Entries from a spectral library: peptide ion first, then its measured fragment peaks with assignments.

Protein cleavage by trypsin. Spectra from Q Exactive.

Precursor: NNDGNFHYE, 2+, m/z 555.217
120.081 27 Imm-F
129.102 100
130.050 17 y1-H2O
130.086 9
136.062 7
136.076 48 Imm-Y
142.060 4
147.077 9
147.113 9
148.060 7 y1
156.077 15
157.060 3
167.045 10
171.113 7
173.127 12
175.119 19
181.060 3
183.112 4
184.072 24
185.056 4
185.092 4
185.129 3
186.124 3
195.040 11
199.108 8
201.123 9
207.112 4
209.140 3
212.066 17 b2-NH3
212.140 3
213.087 6
213.124 6
215.139 7
216.098 3
218.502 13
226.119 4
227.102 7
229.093 11 b2
229.116 3
229.155 14
230.151 4
240.134 9
249.096 3
257.140 7
267.108 3
268.057 4
268.107 4
273.135 10
285.135 18
297.083 3
301.127 12
310.067 13
311.125 11 y2
396.153 6
418.099 3
428.206 8
448.183 22 y3
456.199 8 int(GNFH)
543.230 4
571.224 4
595.253 3 y4
766.315 8 y6
782.413 3
879.467 8
Estimated confidence: 99%

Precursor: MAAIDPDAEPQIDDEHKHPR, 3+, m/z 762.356
120.081 11
129.102 94
130.069 13
130.086 16
136.075 12
147.113 23
157.133 26 int(AI-CO)
159.076 14 int(DA-CO)
173.092 10
175.090 53 a2
175.119 24 y1
185.092 19 int(DP-CO)
185.128 13 int(AI)
187.072 13 int(DA)
187.144 22
201.124 12 int(ID-CO)
203.085 82 b2
213.087 33 int(DP)
215.139 11
226.119 33 int(PQ)
229.119 21 int(ID)
230.114 14
235.119 18 int(HP)
248.160 12
272.171 56 y2
274.122 100 b3
284.124 27 int(PDA)
300.157 13 int(AID)
328.113 18 int(DPD)
346.245 9
349.209 9
359.211 11
380.201 9
385.171 10
399.148 16 int(DPDA)
408.199 11
409.231 42 y3
413.165 25 int(PDAE)
448.277 9
451.241 32
500.215 12
511.264 11
521.247 11
528.193 13
537.326 12 y4
539.260 16
674.384 19 y5
686.342 55 y11^2
704.877 18
747.391 16
786.382 10 y13^2
803.430 22 y6
831.409 12
892.421 16 y15^2
903.501 14
918.455 19 y7
963.459 11
986.554 37
1033.480 22 y8
1042.503 9
1050.562 11
1077.525 10
1146.565 17 y9
1371.681 48 y11
Estimated confidence: 99%

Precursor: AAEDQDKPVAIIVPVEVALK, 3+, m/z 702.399
120.081 11
129.102 25 y1-H2O
130.050 20
130.086 5 y1-NH3
136.076 14
143.081 17 b2
147.076 24
147.113 13 y1
157.133 10 int(AI-CO)
169.133 32 int(PV-CO)
175.119 5
185.128 6 int(AI)
185.164 10
197.128 26 int(PV)
199.180 6 int(II-CO)
227.175 7 int(II)
229.120 5 int(VE)
244.093 5 int(DQ)
260.196 8 y2
268.166 12 int(PVA)
272.124 5 b3
293.127 5
300.155 12 int(EVA)
326.170 27 int(PVE)
331.233 17 y3
355.163 5
378.236 40 y7^2
381.249 10 int(PVAI)
387.149 5 b4
394.177 10
396.262 5 int(KPVA)
397.249 5
409.168 5
425.240 27 int(VPVE)
428.198 6 b8^2
430.303 13 y4
463.725 7
468.283 9
496.278 31 int(PVEVA)
509.346 6
511.289 8
513.249 8 b10^2
515.210 8 b5
518.113 6
534.129 5
559.348 15 y5
581.364 6
609.359 13 int(PVEVAL)
624.378 5
630.238 12 b6
658.414 11 y6
721.394 7
754.372 9
755.466 100 y7
758.334 9 b7
779.365 8
854.535 22 y8
867.466 6
871.417 5
883.413 8
954.448 10 b9
967.616 14 y9
1025.491 48 b10
1138.578 30 b11
Estimated confidence: 99%